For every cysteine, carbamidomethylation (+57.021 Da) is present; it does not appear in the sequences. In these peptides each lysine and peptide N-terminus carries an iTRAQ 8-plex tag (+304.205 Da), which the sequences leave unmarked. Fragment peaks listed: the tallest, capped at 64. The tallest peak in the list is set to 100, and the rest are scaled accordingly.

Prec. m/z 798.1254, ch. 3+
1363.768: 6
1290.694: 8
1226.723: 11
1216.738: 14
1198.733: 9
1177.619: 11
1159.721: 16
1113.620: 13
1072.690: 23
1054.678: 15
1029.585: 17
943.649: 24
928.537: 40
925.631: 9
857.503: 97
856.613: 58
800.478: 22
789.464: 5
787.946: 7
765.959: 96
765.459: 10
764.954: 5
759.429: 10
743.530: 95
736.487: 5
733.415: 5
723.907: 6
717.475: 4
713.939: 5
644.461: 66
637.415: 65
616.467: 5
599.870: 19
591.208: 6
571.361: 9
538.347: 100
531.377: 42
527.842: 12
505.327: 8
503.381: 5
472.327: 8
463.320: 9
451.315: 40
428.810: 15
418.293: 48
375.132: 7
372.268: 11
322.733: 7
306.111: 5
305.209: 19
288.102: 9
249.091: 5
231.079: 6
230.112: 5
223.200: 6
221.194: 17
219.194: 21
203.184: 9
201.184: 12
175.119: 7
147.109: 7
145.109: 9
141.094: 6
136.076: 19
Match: LILVLSESGM[Oxidation]TAGYVSK
Confidence: confident
Calculated mass: 2391.3545 Da
Matched intensity: 69%
Bond coverage: 16 of 16
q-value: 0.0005
Organism: Phaeodactylum tricornutum
Residues whose order the peaks leave open: none
Marked peaks: 136.076: imm Y, 230.112: int. TAG, 231.079: int. M[Oxidation]T-H2O, 249.091: int. M[Oxidation]T, 288.102: int. GM[Oxidation]T-H2O, 305.209: cleaved tag, 306.111: int. GM[Oxidation]T, 418.293: b1, 451.315: y1, 503.381: a2, 531.377: b2, 538.347: y2, 616.467: a3, 637.415: y3, 644.461: b3, 743.530: b4, 800.478: y4, 856.613: b5, 857.503: y5, 925.631: b6-H2O, 928.537: y6, 943.649: b6, 1029.585: y7, 1054.678: b7-H2O, 1072.690: b7, 1159.721: b8, 1198.733: b9-H2O, 1216.738: b9, 1363.768: b10

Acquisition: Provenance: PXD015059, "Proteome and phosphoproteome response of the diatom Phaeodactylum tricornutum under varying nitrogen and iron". This sample is of Phaeodactylum tricornutum origin. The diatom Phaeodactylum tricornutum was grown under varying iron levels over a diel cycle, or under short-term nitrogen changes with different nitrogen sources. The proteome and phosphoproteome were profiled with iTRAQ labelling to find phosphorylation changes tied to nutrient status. Conditions of this sample: material: cells. The proteins were cleaved with trypsin. Spectra were acquired on LTQ Orbitrap Velos.